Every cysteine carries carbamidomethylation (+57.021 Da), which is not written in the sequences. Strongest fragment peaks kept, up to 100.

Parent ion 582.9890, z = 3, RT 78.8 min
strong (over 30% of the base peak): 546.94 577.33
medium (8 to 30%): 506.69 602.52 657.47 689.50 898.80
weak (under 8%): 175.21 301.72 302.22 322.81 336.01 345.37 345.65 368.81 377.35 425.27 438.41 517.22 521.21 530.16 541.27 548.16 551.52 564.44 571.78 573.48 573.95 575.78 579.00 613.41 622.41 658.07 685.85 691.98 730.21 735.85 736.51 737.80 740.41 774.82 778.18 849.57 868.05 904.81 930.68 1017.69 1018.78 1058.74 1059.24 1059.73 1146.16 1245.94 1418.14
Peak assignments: y1 +R 175.21, y3 +TT 377.35, y6 +PAG 602.52, y7 +S 689.50, y7++ 345.37, y8 +C 849.57, y8++ 425.27, y9++ +Y 506.69, b8 898.80, b9 +C 1058.74, b9++ 530.16, b10++ +S 573.48, b12++ +PA 657.47, b14++ +GT 736.51, b10-H2O++ 564.44, b15-H2O++ 778.18, parent-H2O+++ 577.33
Best candidate: ALKPVIIYCSPAGTTR
Reliability: almost certain, 99%
Mods: only the fixed ones
Monoisotopic mass: 1745.9498 Da
Cleavages seen: 8 of 15
Protein's organism: Desulfonema limicola
Precursor neutral mass: 1745.945 Da

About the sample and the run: Source species: Desulfonema limicola str. Jadebusen. Proteolysis was carried out with trypsin. Source instrument: Bruker Daltonics amaZon series. Expect fragment mass errors of up to 0.5 m/z.